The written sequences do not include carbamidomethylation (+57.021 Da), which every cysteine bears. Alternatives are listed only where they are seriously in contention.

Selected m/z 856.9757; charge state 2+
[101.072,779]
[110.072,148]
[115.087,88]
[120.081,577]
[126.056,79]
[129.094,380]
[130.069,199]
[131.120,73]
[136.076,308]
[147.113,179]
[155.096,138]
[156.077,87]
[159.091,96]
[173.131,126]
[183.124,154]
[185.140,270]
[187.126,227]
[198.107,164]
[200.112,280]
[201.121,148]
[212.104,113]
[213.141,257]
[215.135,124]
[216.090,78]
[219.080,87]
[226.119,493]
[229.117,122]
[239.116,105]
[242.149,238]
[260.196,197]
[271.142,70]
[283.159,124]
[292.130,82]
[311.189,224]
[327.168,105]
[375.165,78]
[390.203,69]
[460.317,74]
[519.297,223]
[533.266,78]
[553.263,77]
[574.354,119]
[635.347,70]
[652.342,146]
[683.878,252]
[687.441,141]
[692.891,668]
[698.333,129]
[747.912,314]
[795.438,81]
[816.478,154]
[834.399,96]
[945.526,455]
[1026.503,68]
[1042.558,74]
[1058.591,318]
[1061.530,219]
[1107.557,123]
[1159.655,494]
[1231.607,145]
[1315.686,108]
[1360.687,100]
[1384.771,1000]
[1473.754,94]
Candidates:
1. LSQPQTLEELNTVLK (0.99)
Mass error: +0.7 ppm
Bond coverage: 11 of 14
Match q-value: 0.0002
Protein's organism: Homo sapiens
Measured neutral mass: 1711.937 Da
Residues the ladder does not order: L1-S2, P4-Q5, T12-V13
Labelled peaks: y1 = 147.11; y2 = 260.20; y4 = 460.32; y5 = 574.35; y6 = 687.44; y7 = 816.48; y8 = 945.53; y9 = 1058.59; y10 = 1159.66; y12 = 1384.77; y12++ = 692.89; b2 = 201.12; b9 = 1026.50; y11-H2O++ = 635.35; y12-H2O++ = 683.88; y13-H2O++ = 747.91; a2 = 173.13; internal PQT = 327.17; internal PQTLEE = 698.33; Imm-Q = 101.07

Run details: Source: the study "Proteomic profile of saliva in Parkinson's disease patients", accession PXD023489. Sample organism: Homo sapiens. The study asks whether the salivary proteome differs between Parkinson's disease patients and age- and sex-matched healthy controls, as a potential source of biomarkers. Saliva from 24 patients and 15 controls was analysed by label-free LC-MS/MS, and upstream regulators were predicted. Sample conditions: material: saliva. Cleaved with trypsin. Instrument of acquisition: Q Exactive.